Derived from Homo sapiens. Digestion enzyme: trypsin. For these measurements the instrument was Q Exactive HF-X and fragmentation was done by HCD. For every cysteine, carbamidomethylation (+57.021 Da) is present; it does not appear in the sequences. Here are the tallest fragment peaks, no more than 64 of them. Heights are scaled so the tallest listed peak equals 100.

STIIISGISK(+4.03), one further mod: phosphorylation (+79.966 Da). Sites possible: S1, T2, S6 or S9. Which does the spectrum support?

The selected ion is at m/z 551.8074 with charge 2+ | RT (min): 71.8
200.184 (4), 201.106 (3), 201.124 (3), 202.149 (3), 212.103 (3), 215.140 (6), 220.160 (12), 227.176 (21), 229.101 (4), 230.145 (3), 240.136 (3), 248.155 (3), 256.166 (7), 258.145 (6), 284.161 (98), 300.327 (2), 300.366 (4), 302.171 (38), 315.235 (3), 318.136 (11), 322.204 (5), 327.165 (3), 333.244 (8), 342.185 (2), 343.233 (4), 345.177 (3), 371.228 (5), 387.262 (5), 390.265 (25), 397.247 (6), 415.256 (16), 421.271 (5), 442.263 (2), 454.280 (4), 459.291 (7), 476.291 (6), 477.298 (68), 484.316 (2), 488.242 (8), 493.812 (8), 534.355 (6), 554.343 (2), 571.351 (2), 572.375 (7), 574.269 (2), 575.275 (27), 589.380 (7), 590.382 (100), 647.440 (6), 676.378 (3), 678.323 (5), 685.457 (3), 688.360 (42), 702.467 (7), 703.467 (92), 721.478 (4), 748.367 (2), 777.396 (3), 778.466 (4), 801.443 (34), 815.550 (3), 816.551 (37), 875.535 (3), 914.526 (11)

The modification lies on S9, hence STIIISGIS(+79.97)K(+4.03). y2+ at 318.136 and y4+ at 488.242: consistent with S9, not with S6. Compatible with b3+ at 302.171, y6+ at 688.360 and y7+ at 801.443: S9. Not compatible: T2. b3+ at 302.171, y6+ at 688.360 and y7+ at 801.443 will fit S9 but will not fit S1.

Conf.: confident, 99%
Fragment ions:
  201.124 int. IS
  215.140 int. TI
  220.160 y2-H3PO4+
  227.176 int. II
  240.136 int. ISG-H2O
  258.145 int. ISG
  284.161 b3-H2O+
  302.171 b3+
  318.136 y2+
  333.244 y3-H3PO4+
  371.228 int. IISG
  387.262 a4+
  390.265 y4-H3PO4+
  397.247 b4-H2O+
  415.256 b4+
  477.298 y5-H3PO4+
  488.242 y4+
  575.275 y5+
  590.382 y6-H3PO4+
  688.360 y6+
  703.467 y7-H3PO4+
  801.443 y7+
  816.551 y8-H3PO4+
  914.526 y8+